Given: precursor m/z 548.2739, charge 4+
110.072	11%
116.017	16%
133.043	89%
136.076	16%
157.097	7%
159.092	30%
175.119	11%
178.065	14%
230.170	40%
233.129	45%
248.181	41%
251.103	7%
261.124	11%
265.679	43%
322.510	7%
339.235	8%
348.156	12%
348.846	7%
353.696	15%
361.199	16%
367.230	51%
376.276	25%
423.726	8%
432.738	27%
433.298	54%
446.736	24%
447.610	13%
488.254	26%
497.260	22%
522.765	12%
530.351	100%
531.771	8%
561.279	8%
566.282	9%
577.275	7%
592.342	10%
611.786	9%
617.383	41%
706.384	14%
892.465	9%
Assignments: 376.276 is y1, 433.298 is y2, 530.351 is y3, 265.679 is y3^2, 617.383 is y4, 367.230 is b1, 592.342 is b3, 706.384 is b5, 353.696 is b5^2, 892.465 is b6, 446.736 is b6^2, 497.260 is b7^2, 577.275 is b8^2, 488.254 is b7-H2O^2, 339.235 is a1, 233.129 is internal-PY-CO, 251.103 is internal-YS, 261.124 is internal-PY, 348.156 is internal-PYS, 110.072 is H immonium, 133.043 is C(cam) immonium, 136.076 is Y immonium, 159.092 is W immonium, 230.170 is cleaved tag
Peptide: [TMT6plex]-HPQGGWTC[Carbamidomethyl]C[Carbamidomethyl]PYSPGK[TMT6plex] (99%)
Modifications: a TMT 6/10/11-plex tag on the N-terminus, carbamidomethylation on C8, carbamidomethylation on C9 and a TMT 6/10/11-plex tag on K15 | Formula: C91[13C]8H146N24[15N]2O26S2 | Calculated monoisotopic mass: 2189.0552 Da | Error: +5.1 ppm | Share of listed intensity explained: 77% | Bond coverage: 10 of 14 | Measured neutral mass: 2189.066 Da | Residues whose order the peaks leave open: P2-Q3, C9-Y11

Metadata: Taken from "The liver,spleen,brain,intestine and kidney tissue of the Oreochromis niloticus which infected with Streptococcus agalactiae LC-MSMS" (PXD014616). The sample comes from Oreochromis niloticus niloticus. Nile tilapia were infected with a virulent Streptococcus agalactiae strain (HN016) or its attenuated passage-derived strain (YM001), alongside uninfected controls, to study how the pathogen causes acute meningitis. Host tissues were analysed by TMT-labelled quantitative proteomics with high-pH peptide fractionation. The sample: fraction: 5. Protein digestion was performed with trypsin. Acquisition details: instrument Q Exactive, fragmentation HCD.